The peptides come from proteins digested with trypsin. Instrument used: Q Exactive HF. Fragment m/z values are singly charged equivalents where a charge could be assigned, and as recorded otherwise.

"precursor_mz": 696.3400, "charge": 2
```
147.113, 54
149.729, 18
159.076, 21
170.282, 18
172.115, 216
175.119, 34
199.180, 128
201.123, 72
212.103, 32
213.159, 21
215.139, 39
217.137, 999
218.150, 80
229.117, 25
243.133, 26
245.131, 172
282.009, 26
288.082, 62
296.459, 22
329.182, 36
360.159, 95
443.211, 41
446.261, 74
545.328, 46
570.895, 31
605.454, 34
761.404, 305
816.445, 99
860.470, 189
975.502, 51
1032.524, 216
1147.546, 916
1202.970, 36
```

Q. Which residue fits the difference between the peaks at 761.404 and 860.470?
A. Gap of 99.066 observed, consistent with residue mass 99.068 for valine (V).

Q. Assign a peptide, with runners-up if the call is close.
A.
  MLDGDVTDVVEAK (99%)

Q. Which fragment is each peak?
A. y(1) 147.113; y(2)-NH3 201.123; a(2) 217.137; y(2) 218.150; internal LD 229.117; b(2) 245.131; internal DGD 288.082; y(3)-H2O 329.182; b(3) 360.159; internal DVVE 443.211; y(4) 446.261; y(5) 545.328; y(7) 761.404; y(8) 860.470; y(9) 975.502; y(10) 1032.524; y(11) 1147.546

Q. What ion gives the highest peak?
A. Ion a(2) is the peak at m/z 217.137: the first 2 residues (ML), charge 1+, minus CO.

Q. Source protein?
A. Proprotein convertase subtilisin/kexin type 6 (Pcsk6, F6XJP7), residues 268 to 280.

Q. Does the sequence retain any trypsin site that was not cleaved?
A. Missed sites: 0.